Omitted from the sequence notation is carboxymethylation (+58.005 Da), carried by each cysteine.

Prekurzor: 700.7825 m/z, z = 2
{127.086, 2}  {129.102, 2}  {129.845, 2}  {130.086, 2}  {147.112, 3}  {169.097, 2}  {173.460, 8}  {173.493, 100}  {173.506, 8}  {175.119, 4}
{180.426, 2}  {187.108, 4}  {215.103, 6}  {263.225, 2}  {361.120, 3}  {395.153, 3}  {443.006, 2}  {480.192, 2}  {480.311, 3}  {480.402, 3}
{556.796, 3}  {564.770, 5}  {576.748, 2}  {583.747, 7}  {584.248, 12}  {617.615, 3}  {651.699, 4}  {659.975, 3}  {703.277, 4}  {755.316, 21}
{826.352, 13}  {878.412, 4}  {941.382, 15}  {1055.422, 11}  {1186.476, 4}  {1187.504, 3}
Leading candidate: VDMNDAGNFTCR (confidence 99%)
Mods: only the fixed ones | Formula: C55H85N17O22S2 | Calculated monoisotopic mass: 1399.5496 Da | Precursor mass error: +0.6 ppm | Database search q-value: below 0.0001 | Neutral mass: 1399.550 Da | Residues the ladder does not order: V1-D2, F9-C11
What each peak is: y1 175.12, y4 584.25, y6 755.32, y7 826.35, y8 941.38, y9 1055.42, y10 1186.48, b2 215.10, b7 703.28, a2 187.11, int DMN 361.12

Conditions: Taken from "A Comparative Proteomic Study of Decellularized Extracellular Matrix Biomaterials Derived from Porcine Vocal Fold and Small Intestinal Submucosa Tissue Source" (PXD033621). The analysed material came from Sus scrofa. The study compares the proteomes of decellularized extracellular matrix (dECM) biomaterials from two porcine tissue sources. Native vocal fold tissue, vocal fold dECM, and a commercial small intestinal submucosa dECM were each analysed in six runs. Sample conditions: material: vocal fold; treatment: decellularized. For digestion, trypsin was used. Data were collected on Orbitrap Fusion.